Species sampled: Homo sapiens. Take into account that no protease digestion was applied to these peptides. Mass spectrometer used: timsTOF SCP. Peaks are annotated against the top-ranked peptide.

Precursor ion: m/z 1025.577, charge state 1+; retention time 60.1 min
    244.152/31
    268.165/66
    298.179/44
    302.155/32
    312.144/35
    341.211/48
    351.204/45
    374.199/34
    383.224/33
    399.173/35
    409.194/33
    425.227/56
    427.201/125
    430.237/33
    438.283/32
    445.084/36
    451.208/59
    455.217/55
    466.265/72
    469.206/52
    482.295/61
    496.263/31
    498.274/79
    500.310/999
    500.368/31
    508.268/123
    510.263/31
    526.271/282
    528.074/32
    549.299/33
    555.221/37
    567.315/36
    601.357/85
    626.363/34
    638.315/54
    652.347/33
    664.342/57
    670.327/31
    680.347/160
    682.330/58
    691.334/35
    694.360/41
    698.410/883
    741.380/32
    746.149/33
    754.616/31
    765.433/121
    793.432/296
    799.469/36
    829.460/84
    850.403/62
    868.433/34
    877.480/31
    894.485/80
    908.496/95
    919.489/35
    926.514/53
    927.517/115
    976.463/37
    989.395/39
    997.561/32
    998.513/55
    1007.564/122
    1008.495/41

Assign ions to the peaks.
268.165 is int PGL, 425.227 is b4, 427.201 is int PMPT, 466.265 is int PTPGL, 482.295 is y5-H2O, 498.274 is a5, 500.310 is y5, 508.268 is b5-H2O, 526.271 is b5, 567.315 is int PTPGLT, 601.357 is y6, 652.347 is a7, 680.347 is b7, 698.410 is y7, 765.433 is a8, 793.432 is b8, 829.460 is y8, 894.485 is b9, 908.496 is y9-H2O, 926.514 is y9, 1007.564 is p-H2O

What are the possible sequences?
VPMPTPGLTL
Confidence: very high, 99%
Next best: n/a

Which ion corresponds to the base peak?
The signal at m/z 500.310 corresponds to y5, namely the last 5 residues (PGLTL), charge 1+.

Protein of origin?
Short-chain specific acyl-CoA dehydrogenase, mitochondrial (ACADS, P16219), residues 215 to 224.